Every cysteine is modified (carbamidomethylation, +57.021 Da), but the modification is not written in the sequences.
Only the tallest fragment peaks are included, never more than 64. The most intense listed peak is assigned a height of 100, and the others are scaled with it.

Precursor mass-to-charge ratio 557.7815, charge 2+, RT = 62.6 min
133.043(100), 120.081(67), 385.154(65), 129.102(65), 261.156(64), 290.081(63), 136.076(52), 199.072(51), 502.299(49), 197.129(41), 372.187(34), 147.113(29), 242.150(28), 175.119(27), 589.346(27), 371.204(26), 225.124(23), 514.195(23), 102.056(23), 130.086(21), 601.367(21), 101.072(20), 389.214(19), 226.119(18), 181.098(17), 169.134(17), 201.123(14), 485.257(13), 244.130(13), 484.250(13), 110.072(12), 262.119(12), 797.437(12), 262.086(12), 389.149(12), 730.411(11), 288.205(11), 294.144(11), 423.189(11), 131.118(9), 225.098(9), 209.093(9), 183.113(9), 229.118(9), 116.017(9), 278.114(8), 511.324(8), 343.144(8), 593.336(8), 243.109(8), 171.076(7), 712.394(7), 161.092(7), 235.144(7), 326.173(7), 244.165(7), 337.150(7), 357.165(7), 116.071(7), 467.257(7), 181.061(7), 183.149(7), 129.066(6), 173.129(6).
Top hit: [-17.0265]-QLCEVLQNK
Confidence: 0.99
Modified residues: cyclisation to pyroglutamate on the N-terminus
Formula: C47H79N13O16S
Calculated monoisotopic mass: 1113.5488 Da
Cleavages seen: 7 of 8
Protein match: Protein mono-ADP-ribosyltransferase PARP9 (PARP9, Q8IXQ6)
Position in protein: 80-88
Organism: Homo sapiens
Observed mass: 1113.548 Da
Residues whose order the peaks leave open: Q1-L2
Identified fragments: y1 147.113 | y2 261.156 | y3 389.214 | y4 502.299 | y5 601.367 | y6 730.411 | b2 225.124 | b3 385.154 | b4 514.195 | y1-H2O 129.102 | y1-NH3 130.086 | y2-NH3 244.130 | y3-H2O 371.204 | y3-NH3 372.187 | y6-H2O 712.394 | a2 197.129 | internal CEV 389.149 | immonium Q 101.072 | immonium E 102.056 | immonium C(cam) 133.043

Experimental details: The origin of the sample is Homo sapiens. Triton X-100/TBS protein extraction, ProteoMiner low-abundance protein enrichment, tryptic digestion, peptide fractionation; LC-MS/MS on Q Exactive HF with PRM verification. Conditions of this sample: material: colon tissue; method: LC-MS/MS, Q Exactive HF. Enzyme: trypsin. Peptides were fragmented with HCD.